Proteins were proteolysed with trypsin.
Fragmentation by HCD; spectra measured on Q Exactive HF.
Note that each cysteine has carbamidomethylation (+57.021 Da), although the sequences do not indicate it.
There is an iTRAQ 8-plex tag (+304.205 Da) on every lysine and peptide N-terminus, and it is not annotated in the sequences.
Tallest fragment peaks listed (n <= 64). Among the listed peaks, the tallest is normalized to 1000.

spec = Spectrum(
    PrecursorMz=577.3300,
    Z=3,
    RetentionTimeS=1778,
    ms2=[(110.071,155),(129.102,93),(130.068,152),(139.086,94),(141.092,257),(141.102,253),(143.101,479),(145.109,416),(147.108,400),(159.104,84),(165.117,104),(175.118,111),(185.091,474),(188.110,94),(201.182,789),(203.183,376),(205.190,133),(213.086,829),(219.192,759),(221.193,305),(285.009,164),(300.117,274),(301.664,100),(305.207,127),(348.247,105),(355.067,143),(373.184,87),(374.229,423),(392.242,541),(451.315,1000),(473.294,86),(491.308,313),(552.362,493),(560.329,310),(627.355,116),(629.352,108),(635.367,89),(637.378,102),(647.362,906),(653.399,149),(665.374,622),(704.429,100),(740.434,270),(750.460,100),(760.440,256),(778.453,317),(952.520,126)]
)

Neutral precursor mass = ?
1728.968 Da = 3 × (m/z − 1.00728).

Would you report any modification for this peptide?
No modification to report.

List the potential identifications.
1. SVSSLPDSTTK - secure, 99%

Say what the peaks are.
300.12 [internal PDS] | 392.24 [b1] | 451.32 [y1] | 473.29 [b2-H2O] | 491.31 [b2] | 552.36 [y2] | 560.33 [b3-H2O] | 637.38 [a4] | 647.36 [b4-H2O] | 665.37 [b4] | 740.43 [y4] | 750.46 [a5] | 760.44 [b5-H2O] | 778.45 [b5] | 952.52 [y6]